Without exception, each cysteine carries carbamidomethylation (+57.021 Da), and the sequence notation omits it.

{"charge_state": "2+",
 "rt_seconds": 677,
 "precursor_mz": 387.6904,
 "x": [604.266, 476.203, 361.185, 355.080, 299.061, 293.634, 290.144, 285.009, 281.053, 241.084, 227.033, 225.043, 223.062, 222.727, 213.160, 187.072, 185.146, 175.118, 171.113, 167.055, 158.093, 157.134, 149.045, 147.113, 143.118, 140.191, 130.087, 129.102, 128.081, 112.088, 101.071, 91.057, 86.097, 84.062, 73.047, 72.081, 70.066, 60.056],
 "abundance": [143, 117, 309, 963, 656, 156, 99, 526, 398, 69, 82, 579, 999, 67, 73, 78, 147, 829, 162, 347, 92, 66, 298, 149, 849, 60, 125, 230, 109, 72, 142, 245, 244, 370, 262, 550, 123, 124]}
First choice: AVQDADR
Certainty: 99%
Modified residues: none
Monoisotopic mass: 773.3668 Da
Error: -0.7 ppm
Matched intensity: 32%
Cleavages seen: 5 of 6
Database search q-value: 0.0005
Order not shown by the fragments: A1-V2
Explained peaks: Imm-V at 72.081, Imm-Q at 101.071, Imm-R-NH3 at 112.088, a2 at 143.118, y1-NH3 at 158.093, b2 at 171.113, y1 at 175.118, y2 at 290.144, y5-H2O²⁺ at 293.634, y3 at 361.185, y4 at 476.203, y5 at 604.266

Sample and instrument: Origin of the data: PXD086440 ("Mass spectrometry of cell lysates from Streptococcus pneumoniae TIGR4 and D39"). The study covers Streptococcus pneumoniae TIGR4 and Streptococcus pneumoniae D39. Recorded for this sample: strain: TIGR4; genotype: wild type; material: cell lysate; extract: size-exclusion fractions 4-5, >10 kDa, SDS-PAGE band. Protease: trypsin. Instrument = Q Exactive HF.